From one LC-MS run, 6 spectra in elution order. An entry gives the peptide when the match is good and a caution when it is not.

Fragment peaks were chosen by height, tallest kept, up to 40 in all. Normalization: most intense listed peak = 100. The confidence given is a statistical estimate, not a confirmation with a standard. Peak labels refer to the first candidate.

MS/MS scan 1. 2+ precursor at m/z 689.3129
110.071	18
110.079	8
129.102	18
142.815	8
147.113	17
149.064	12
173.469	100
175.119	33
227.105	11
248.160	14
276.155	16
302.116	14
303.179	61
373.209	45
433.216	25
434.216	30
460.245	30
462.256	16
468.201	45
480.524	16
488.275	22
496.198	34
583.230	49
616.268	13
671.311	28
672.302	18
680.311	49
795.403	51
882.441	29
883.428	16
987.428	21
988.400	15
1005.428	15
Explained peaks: 110.071 -> imm H | 129.102 -> y1-H2O | 147.113 -> y1 | 227.105 -> internal-PE | 276.155 -> y2 | 302.116 -> b3 | 373.209 -> y3 | 433.216 -> y8-NH3++ | 460.245 -> y4 | 468.201 -> a5 | 496.198 -> b5 | 583.230 -> b6 | 616.268 -> b12++ | 680.311 -> precursor-H2O++ | 795.403 -> y7 | 882.441 -> y8 | 987.428 -> b10-H2O | 988.400 -> b10-NH3 | 1005.428 -> b10
Possible peptides: {"FN[Ammonia-loss]GGHSPTHSPEK": 0.70, "something else": 0.30}

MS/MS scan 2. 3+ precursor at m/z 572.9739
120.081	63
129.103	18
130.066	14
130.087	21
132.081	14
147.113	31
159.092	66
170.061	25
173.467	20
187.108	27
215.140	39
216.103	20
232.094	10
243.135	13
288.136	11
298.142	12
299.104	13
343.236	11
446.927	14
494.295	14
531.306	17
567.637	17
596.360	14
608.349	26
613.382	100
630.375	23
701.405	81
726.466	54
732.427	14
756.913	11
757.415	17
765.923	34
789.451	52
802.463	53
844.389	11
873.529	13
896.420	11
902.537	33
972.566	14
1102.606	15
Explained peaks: 120.081 -> imm F | 129.103 -> y1-H2O | 130.087 -> y1-NH3 | 147.113 -> y1 | 159.092 -> imm W | 288.136 -> a2 | 343.236 -> y3 | 494.295 -> y8++ | 531.306 -> internal-FINR | 596.360 -> y5-NH3 | 608.349 -> y10++ | 613.382 -> y5 | 701.405 -> y11++ | 726.466 -> y6 | 756.913 -> y12-H2O++ | 757.415 -> y12-NH3++ | 765.923 -> y12++ | 844.389 -> b6 | 873.529 -> y7 | 1102.606 -> y9
Possible peptides: {"WEK[Carboxymethyl]LDNFINRPVK": 0.75, "something else": 0.25}

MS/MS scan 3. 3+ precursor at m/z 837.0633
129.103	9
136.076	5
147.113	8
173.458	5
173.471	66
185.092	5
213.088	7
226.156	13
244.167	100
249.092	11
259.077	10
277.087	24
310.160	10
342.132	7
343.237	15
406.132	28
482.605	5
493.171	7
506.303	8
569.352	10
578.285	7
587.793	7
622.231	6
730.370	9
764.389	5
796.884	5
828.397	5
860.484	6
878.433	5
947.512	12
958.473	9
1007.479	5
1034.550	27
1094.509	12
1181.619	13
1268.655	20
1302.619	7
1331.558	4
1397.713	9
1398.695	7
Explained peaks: 129.103 -> y1-H2O | 147.113 -> y1 | 569.352 -> b5 | 578.285 -> b10-H2O++ | 730.370 -> b6 | 764.389 -> y7 | 878.433 -> y8 | 958.473 -> b8 | 1007.479 -> y9 | 1094.509 -> y10 | 1302.619 -> b11
Possible peptides: {"RAELVC[Carboxymethyl]LN[Deamidated]NTEISENSSDLSQK": 0.80, "RAELVC[Carboxymethyl]LNN[Deamidated]TEISENSSDLSQK": 0.05}
The peaks do not settle the modification site.
Species: Homo sapiens

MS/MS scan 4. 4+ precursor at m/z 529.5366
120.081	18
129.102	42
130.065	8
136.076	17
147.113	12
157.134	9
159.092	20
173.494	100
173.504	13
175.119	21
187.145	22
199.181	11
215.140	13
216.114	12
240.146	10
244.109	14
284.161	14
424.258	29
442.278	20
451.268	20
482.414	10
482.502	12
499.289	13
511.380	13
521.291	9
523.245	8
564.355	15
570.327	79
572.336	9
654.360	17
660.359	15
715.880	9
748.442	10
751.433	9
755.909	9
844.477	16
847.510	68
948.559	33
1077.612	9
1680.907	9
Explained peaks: 136.076 -> imm Y | 159.092 -> imm W | 175.119 -> y1 | 216.114 -> internal-GW-CO | 244.109 -> internal-GW | 284.161 -> internal-PK[Carboxymethyl] | 424.258 -> y6++ | 451.268 -> y3 | 499.289 -> b5 | 564.355 -> y4 | 570.327 -> b6 | 660.359 -> y10++ | 715.880 -> y11-H2O++ | 847.510 -> y6 | 948.559 -> y7
Possible peptides: {"AGLKEAPEGWQTPK[Carboxymethyl]IYLR": 0.40, "something else": 0.60}

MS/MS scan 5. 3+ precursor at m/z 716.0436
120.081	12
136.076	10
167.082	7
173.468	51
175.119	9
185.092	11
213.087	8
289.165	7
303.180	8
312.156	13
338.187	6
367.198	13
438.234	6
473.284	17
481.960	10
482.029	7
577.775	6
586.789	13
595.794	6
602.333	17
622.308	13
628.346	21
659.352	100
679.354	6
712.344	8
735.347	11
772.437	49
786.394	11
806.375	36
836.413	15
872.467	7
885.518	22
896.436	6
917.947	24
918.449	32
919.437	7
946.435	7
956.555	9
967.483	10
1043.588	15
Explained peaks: 167.082 -> internal-PS-H2O | 175.119 -> y1 | 185.092 -> internal-PS | 303.180 -> y3 | 473.284 -> y5 | 586.789 -> b11-H2O++ | 595.794 -> b11++ | 602.333 -> y6 | 622.308 -> b12-H2O++ | 659.352 -> y7 | 735.347 -> b6 | 772.437 -> y8 | 806.375 -> b7 | 885.518 -> y9 | 956.555 -> y10 | 1043.588 -> y11
Possible peptides: {"SK[Carboxymethyl]M[Oxidation]SQVAPSLSALIGEAVGAR": 0.70, "something else": 0.30}

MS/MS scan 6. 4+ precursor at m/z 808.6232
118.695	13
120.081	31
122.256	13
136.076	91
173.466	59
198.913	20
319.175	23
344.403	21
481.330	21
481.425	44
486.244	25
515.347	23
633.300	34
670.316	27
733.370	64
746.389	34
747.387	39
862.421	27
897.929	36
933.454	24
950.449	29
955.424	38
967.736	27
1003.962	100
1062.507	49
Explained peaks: 120.081 -> imm F | 136.076 -> imm Y | 319.175 -> y3 | 670.316 -> y12++ | 733.370 -> y6 | 862.421 -> y7 | 897.929 -> y17++ | 933.454 -> y8 | 955.424 -> y18++ | 1003.962 -> y19++ | 1062.507 -> b9
Possible peptides: {"KSDLFQDDLYPDTAGPEAALEAEEWVSGR plus a sodium ion in place of a proton (+21.982 Da), site not determined": 0.40, "something else": 0.60}

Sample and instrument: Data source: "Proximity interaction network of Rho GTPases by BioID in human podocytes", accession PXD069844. Sample organism: Homo sapiens. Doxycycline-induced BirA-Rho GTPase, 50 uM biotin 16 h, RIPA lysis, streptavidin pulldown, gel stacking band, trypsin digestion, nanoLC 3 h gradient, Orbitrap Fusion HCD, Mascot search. Recorded for this sample: material: immortalized podocytes, streptavidin pulldown; treatment: BioID bait Cdc42; genotype: wild type. Proteins were subjected to digestion with trypsin. The spectra were recorded on Orbitrap Fusion.